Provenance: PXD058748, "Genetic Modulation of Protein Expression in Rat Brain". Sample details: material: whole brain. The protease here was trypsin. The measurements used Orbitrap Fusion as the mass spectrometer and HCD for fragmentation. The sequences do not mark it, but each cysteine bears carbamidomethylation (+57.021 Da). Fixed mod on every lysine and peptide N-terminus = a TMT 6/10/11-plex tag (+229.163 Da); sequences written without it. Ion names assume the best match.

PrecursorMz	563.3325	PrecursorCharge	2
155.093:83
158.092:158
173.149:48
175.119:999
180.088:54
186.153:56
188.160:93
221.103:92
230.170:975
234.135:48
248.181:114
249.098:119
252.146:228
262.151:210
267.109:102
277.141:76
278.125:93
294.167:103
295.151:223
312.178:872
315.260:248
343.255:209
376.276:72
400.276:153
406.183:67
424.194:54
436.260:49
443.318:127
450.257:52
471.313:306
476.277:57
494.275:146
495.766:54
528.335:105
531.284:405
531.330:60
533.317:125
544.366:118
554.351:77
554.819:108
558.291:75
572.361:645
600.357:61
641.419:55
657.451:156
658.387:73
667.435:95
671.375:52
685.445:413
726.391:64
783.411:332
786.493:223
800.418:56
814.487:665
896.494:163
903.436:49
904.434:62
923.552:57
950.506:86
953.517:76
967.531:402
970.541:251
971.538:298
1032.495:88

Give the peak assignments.
158.092 = y(1)-NH3, 175.119 = y(1), 230.170 = tag ion, 249.098 = int EH-H2O, 267.109 = int EH, 294.167 = y(2)-H2O, 295.151 = y(2)-NH3, 312.178 = y(2), 315.260 = a(1), 343.255 = b(1), 400.276 = b(2), 424.194 = y(3)-NH3, 443.318 = a(3), 471.313 = b(3), 476.277 = b(7)²⁺, 544.366 = a(4), 554.351 = b(4)-H2O, 554.819 = p-NH3²⁺, 572.361 = b(4), 657.451 = a(5), 667.435 = b(5)-H2O, 685.445 = b(5), 726.391 = y(6), 783.411 = y(7), 786.493 = a(6), 814.487 = b(6)

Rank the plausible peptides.
1) LGATLEHR (very high)